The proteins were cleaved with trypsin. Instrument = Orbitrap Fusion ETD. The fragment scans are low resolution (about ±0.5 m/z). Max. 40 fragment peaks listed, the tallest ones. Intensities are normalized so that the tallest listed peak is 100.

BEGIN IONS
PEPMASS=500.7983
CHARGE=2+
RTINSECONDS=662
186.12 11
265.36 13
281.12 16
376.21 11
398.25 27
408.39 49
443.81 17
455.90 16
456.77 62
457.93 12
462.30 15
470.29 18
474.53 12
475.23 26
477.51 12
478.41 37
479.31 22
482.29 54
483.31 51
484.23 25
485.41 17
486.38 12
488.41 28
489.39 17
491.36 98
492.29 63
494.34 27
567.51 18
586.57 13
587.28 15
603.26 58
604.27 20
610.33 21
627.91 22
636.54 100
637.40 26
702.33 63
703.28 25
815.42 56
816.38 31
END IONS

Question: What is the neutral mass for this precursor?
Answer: 999.582 Da, calculated as (m/z − 1.00728) × 2.

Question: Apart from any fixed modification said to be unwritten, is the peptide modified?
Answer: None to report.

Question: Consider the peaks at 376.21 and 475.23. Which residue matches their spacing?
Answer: Gap of 99.02 observed, consistent with residue mass 99.07 for valine (V).

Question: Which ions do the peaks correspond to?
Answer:
376.21  y3
475.23  y4
603.26  y5
702.33  y6
815.42  y7
408.39  y7^2
186.12  b2
398.25  b4
281.12  b3-18
604.27  y5 isotope
703.28  y6 isotope
816.38  y7 isotope

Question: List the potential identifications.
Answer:
1) GKLVQVNSR (99%)

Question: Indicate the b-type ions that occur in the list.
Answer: b2 and b4.

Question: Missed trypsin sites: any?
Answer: 1, on the C-terminal side of K2.

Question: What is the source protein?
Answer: Protein Wnt-5a (Wnt5a, P22725), residues 282 to 290.